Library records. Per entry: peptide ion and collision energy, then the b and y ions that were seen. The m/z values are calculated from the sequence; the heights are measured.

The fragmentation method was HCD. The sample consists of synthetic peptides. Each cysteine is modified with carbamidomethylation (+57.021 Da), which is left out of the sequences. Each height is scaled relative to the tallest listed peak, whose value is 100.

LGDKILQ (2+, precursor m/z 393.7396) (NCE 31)
147.08 | 46 <y1>
171.11 | 10 <b2>
260.16 | 17 <y2>
286.14 | 4 <b3>
373.24 | 6 <y3>
414.23 | 100 <b4>
501.34 | 6 <y4>
527.32 | 62 <b5>
616.37 | 7 <y5>
640.40 | 8 <b6>
673.39 | 38 <y6>

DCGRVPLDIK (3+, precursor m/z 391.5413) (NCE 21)
147.11 | 10 <y1>
245.10 | 7 <b4(2+)>
260.20 | 50 <y2>
276.06 | 15 <b2>
293.18 | 16 <y5(2+)>
294.63 | 8 <b5(2+)>
343.16 | 5 <b6(2+)>
375.22 | 9 <y3>
399.70 | 5 <b7(2+)>
420.77 | 1 <y7(2+)>
449.28 | 100 <y8(2+)>
457.21 | 11 <b8(2+)>
488.31 | 9 <y4>
489.19 | 11 <b4>
529.29 | 14 <y9(2+)>
585.36 | 29 <y5>
588.26 | 16 <b5>
798.39 | 3 <b7>
913.42 | 3 <b8>

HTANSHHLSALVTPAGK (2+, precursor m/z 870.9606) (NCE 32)
147.11 | 3 <y1>
204.13 | 21 <y2>
239.11 | 15 <b2>
275.17 | 10 <y3>
310.15 | 2 <b3>
372.22 | 100 <y4>
424.19 | 3 <b4>
449.72 | 3 <b8(2+)>
473.27 | 38 <y5>
493.23 | 3 <b9(2+)>
511.23 | 5 <b5>
528.75 | 13 <b10(2+)>
572.34 | 7 <y6>
585.29 | 18 <b11(2+)>
634.83 | 8 <b12(2+)>
648.28 | 9 <b6>
733.88 | 4 <b14(2+)>
751.91 | 7 <y15(2+)>
756.46 | 3 <y8>
769.40 | 3 <b15(2+)>
785.34 | 12 <b7>
802.43 | 7 <y16(2+)>
843.49 | 8 <y9>
898.43 | 8 <b8>
956.58 | 6 <y10>
985.46 | 3 <b9>
1056.50 | 6 <b10>
1093.64 | 8 <y11>
1169.58 | 12 <b11>
1230.70 | 4 <y12>
1268.65 | 19 <b12>
1317.73 | 3 <y13>
1369.70 | 11 <b13>
1431.77 | 2 <y14>
1502.81 | 3 <y15>

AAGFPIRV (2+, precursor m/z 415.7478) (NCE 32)
143.08 | 24 <b2>
200.10 | 20 <b3>
242.67 | 17 <y4(2+)>
274.19 | 3 <y2>
316.20 | 2 <y5(2+)>
387.27 | 5 <y3>
484.32 | 100 <y4>
631.39 | 7 <y5>
688.41 | 53 <y6>
759.45 | 7 <y7>

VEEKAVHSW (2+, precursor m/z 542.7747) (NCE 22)
205.10 | 17 <y1>
229.12 | 63 <b2>
292.13 | 91 <y2>
358.16 | 13 <b3>
397.21 | 26 <b7(2+)>
428.72 | 71 <y7(2+)>
429.19 | 18 <y3>
440.73 | 100 <b8(2+)>
486.26 | 7 <b4>
493.24 | 42 <y8(2+)>
528.26 | 10 <y4>
557.29 | 12 <b5>
599.29 | 25 <y5>
656.36 | 27 <b6>
727.39 | 24 <y6>
793.42 | 87 <b7>
856.43 | 72 <y7>
880.45 | 20 <b8>
985.47 | 14 <y8>

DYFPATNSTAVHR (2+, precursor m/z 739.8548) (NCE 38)
175.12 | 28 <y1>
279.10 | 46 <b2>
312.18 | 16 <y2>
392.71 | 1 <y7(2+)>
411.25 | 8 <y3>
426.17 | 2 <b3>
443.23 | 4 <y8(2+)>
478.75 | 2 <y9(2+)>
482.28 | 12 <y4>
523.22 | 1 <b4>
527.28 | 18 <y10(2+)>
583.33 | 15 <y5>
600.81 | 2 <y11(2+)>
670.36 | 25 <y6>
784.41 | 29 <y7>
885.45 | 47 <y8>
956.49 | 37 <y9>
1053.54 | 100 <y10>
1200.61 | 4 <y11>

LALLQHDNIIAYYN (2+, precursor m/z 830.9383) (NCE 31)
185.13 | 79 <b2>
298.21 | 100 <b3>
411.30 | 12 <b4>
539.36 | 3 <b5>
625.79 | 2 <y10(2+)>
682.34 | 2 <y11(2+)>
1122.52 | 32 <y9>
1250.58 | 21 <y10>
1363.66 | 13 <y11>
1476.75 | 2 <y12>

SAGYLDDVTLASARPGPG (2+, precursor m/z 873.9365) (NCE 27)
159.08 | 5 <b2>
173.09 | 9 <y2>
216.10 | 14 <b3>
230.11 | 4 <y3>
327.17 | 30 <y4>
379.16 | 27 <b4>
483.27 | 17 <y5>
492.25 | 14 <b5>
554.30 | 20 <y6>
607.27 | 8 <b6>
641.34 | 61 <y7>
712.37 | 77 <y8>
722.30 | 11 <b7>
759.38 | 1 <b15(2+)>
821.37 | 11 <b8>
825.46 | 42 <y9>
922.42 | 5 <b9>
926.51 | 100 <y10>
1025.57 | 23 <y11>
1035.50 | 3 <b10>
1106.54 | 3 <b11>
1140.60 | 25 <y12>
1255.63 | 56 <y13>
1368.71 | 29 <y14>
1420.71 | 16 <b14>
1588.80 | 1 <y16>

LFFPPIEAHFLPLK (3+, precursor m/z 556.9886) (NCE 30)
147.11 | 7 <y1>
260.20 | 2 <y2>
261.16 | 37 <b2>
357.25 | 21 <y3>
408.23 | 2 <b3>
470.33 | 2 <y4>
582.84 | 32 <y10(2+)>
617.40 | 1 <y5>
631.37 | 100 <y11(2+)>
704.90 | 12 <y12(2+)>
754.46 | 3 <y6>
825.50 | 4 <y7>
954.54 | 6 <y8>
1052.56 | 2 <b9>
1067.62 | 3 <y9>
1164.68 | 27 <y10>

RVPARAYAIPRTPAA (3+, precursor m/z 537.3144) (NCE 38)
161.09 | 13 <y2>
256.18 | 14 <b2>
258.14 | 40 <y3>
290.69 | 48 <b5(2+)>
306.68 | 7 <y6(2+)>
326.21 | 6 <b6(2+)>
359.19 | 12 <y4>
424.27 | 14 <b4>
443.26 | 17 <b8(2+)>
499.80 | 63 <b9(2+)>
515.29 | 3 <y5>
548.32 | 6 <b10(2+)>
612.35 | 100 <y6>
677.88 | 84 <y13(2+)>
725.43 | 21 <y7>
727.42 | 37 <y14(2+)>
796.47 | 32 <y8>
959.53 | 13 <y9>
1030.57 | 17 <y10>

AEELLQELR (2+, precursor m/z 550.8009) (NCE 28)
175.12 | 14 <y1>
201.09 | 84 <b2>
288.20 | 22 <y2>
329.70 | 7 <y5(2+)>
330.13 | 58 <b3>
417.25 | 31 <y3>
443.21 | 25 <b4>
450.76 | 4 <y7(2+)>
515.28 | 2 <y8(2+)>
545.30 | 85 <y4>
556.30 | 9 <b5>
658.39 | 100 <y5>
684.36 | 1 <b6>
771.47 | 63 <y6>
813.40 | 3 <b7>
900.51 | 98 <y7>
1029.56 | 1 <y8>